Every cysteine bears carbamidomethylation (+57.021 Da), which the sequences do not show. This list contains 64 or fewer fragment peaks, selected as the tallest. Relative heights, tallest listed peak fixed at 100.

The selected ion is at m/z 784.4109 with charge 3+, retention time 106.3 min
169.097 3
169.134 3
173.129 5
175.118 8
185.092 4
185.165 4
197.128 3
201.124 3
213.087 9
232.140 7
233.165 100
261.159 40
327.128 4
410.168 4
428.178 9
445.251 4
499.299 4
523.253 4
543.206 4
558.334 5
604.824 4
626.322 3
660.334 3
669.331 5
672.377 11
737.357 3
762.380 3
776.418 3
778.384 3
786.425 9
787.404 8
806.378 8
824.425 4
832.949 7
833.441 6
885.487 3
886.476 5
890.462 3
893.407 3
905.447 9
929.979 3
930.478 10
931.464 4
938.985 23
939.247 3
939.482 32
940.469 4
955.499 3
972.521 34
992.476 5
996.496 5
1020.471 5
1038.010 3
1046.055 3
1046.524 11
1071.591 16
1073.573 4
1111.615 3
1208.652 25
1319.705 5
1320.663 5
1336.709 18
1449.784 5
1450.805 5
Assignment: FIVDPDNTIQHVSVNNLNVGR
Conf.: confident, 99%
Not ruled out: -
Molecular formula: C102H163N31O33
Monoisotopic mass: 2350.2030 Da
Precursor mass error: +3.4 ppm
Matched intensity: 73%
Species: Cupriavidus metallidurans
Measured neutral mass: 2350.211 Da
Specificity: one end was not made by the enzyme
Explained peaks:
169.097 3 ?
169.134 3 ?
173.129 5 ?
175.118 8 y1
185.092 4 int DP-28
185.165 4 ?
197.128 3 ?
201.124 3 ?
213.087 9 int DP
232.140 7 y2
233.165 100 a2
261.159 40 b2
327.128 4 int PDN
410.168 4 ?
428.178 9 int PDNT
445.251 4 y4
499.299 4 ?
523.253 4 ?
543.206 4 ?
558.334 5 y5
604.824 4 y11^2+
626.322 3 ?
660.334 3 ?
669.331 5 b6-18
672.377 11 y6
737.357 3 ?
762.380 3 ?
776.418 3 ?
778.384 3 ?
786.425 9 y7
787.404 8 ?
806.378 8 ?
824.425 4 y15-17^2+
832.949 7 y15^2+
833.441 6 ?
885.487 3 y8
886.476 5 ?
890.462 3 y16^2+
893.407 3 ?
905.447 9 ?
929.979 3 y17-18^2+
930.478 10 y17-17^2+
931.464 4 ?
938.985 23 y17^2+
939.247 3 ?
939.482 32 y17^2+ isotope
940.469 4 ?
955.499 3 y9-17
972.521 34 y9
992.476 5 ?
996.496 5 y18^2+
1020.471 5 ?
1038.010 3 ?
1046.055 3 ?
1046.524 11 ?
1071.591 16 y10
1073.573 4 ?
1111.615 3 ?
1208.652 25 y11
1319.705 5 ?
1320.663 5 ?
1336.709 18 y12
1449.784 5 y13
1450.805 5 ?

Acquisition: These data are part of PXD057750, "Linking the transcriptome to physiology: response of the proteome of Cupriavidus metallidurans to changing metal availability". Material from Cupriavidus metallidurans CH34 was analysed. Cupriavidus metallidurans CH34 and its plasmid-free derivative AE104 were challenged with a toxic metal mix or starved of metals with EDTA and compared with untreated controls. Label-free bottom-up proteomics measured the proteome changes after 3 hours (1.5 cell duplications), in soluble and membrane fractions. The sample: medium: Tris-buffered mineral salt medium with sodium gluconate. Proteins were subjected to digestion with trypsin. Tandem mass spectra were obtained on Orbitrap Exploris 480 by means of HCD fragmentation.